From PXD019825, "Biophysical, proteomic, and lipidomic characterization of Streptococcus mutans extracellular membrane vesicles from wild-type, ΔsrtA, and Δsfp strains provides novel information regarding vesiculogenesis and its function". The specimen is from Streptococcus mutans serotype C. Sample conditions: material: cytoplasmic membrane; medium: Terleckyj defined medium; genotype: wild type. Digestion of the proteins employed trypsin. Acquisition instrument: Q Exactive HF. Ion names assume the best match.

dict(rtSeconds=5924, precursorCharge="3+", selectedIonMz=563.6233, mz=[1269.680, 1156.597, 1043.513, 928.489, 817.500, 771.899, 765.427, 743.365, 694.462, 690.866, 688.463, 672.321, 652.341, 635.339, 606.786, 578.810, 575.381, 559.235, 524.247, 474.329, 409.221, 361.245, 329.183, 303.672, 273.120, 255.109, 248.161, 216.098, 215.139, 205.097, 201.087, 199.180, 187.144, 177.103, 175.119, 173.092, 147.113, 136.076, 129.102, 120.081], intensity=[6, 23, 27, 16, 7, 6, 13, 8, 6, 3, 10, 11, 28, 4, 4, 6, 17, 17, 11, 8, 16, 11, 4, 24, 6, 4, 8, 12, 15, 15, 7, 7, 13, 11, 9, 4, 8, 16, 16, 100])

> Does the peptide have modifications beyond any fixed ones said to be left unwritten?
None.

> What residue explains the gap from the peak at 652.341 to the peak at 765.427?
Observed 113.086, residue mass 113.084, matched to leucine or isoleucine (L/I).

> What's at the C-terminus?
Arginine (R)

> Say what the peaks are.
120.08: imm(F) | 136.08: imm(Y) | 175.12: y1 | 177.10: a2 | 205.10: b2 | 216.10: internal SQ | 255.11: internal GSQ-H2O | 273.12: internal GSQ | 329.18: internal SQL | 409.22: y3 | 524.25: y4 | 578.81: y9^2 | 635.34: y10^2 | 652.34: y5 | 690.87: y11-NH3^2 | 743.37: b7-H2O | 765.43: y6 | 928.49: y7 | 1043.51: y8 | 1156.60: y9 | 1269.68: y10

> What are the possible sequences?
1. FGSQLLDYIKDYAR, high

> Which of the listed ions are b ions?
b2.